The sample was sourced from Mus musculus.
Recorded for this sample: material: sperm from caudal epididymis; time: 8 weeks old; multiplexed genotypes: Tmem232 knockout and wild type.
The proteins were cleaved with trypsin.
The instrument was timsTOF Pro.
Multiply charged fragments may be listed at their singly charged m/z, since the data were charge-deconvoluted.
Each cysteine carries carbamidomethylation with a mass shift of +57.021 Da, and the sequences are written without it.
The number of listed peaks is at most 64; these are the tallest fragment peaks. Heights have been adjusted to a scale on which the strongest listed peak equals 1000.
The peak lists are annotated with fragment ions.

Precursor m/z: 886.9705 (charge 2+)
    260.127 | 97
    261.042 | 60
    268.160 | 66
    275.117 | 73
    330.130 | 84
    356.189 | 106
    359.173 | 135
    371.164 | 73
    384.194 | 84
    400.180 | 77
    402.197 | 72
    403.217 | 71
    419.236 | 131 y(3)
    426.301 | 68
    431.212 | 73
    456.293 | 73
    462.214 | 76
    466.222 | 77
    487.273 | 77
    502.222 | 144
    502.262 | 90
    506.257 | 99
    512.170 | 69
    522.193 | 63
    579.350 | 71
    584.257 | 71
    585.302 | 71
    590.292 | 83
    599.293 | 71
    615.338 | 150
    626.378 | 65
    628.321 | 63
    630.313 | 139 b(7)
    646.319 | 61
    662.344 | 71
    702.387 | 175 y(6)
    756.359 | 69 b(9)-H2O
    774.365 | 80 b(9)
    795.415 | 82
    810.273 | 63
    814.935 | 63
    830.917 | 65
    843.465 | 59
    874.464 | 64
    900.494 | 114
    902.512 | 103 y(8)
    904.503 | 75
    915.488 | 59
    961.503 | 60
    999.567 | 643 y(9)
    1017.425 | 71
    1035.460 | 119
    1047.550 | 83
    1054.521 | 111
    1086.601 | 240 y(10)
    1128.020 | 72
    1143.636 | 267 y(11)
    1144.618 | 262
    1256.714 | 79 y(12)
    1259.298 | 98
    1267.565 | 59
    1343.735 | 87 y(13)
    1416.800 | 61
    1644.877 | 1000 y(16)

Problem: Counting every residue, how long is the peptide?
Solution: Residue count: 18.

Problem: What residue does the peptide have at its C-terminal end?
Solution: That is arginine (R).

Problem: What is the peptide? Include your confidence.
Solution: GAPGFSLGSPLSSPVFPR (very high)

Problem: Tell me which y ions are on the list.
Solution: y3, y6, y8, y9, y10, y11, y12, y13 and y16.